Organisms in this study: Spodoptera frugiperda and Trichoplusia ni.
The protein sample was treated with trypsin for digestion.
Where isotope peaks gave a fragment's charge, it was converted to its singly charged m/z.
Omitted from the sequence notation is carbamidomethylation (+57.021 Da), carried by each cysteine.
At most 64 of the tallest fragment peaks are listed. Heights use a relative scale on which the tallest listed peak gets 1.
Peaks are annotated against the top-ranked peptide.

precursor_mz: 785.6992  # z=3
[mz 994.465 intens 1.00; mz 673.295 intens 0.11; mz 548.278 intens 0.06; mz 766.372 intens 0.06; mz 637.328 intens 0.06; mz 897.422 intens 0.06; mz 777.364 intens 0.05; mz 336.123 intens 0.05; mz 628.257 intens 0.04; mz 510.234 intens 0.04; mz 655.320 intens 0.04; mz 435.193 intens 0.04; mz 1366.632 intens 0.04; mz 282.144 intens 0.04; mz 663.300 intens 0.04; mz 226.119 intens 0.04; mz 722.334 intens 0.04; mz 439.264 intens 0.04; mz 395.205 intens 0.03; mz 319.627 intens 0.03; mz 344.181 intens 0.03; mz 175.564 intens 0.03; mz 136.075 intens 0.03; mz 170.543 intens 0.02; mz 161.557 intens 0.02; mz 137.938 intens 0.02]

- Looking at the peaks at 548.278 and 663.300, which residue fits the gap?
  The peaks are 115.022 apart, matching aspartate (D) with residue mass 115.027.

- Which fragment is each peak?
  136.075 → imm(Y)
226.119 → internal PQ
336.123 → b3
435.193 → b4
548.278 → b5
637.328 → y5
655.320 → y11^2
663.300 → b6
766.372 → y6
897.422 → y7
994.465 → y8
1366.632 → y12

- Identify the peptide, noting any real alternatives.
  STM(+15.99)VLDPQTGESVPMEVAYER
Est. probability: 99%

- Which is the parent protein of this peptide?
  Uncharacterized protein LOC113494126 isoform X1 (LOC113494126, A0A7E5VIJ3, Trichoplusia ni), residues 2438 to 2458.

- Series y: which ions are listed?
  y5, y6, y7, y8, y11 and y12.

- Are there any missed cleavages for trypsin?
  None.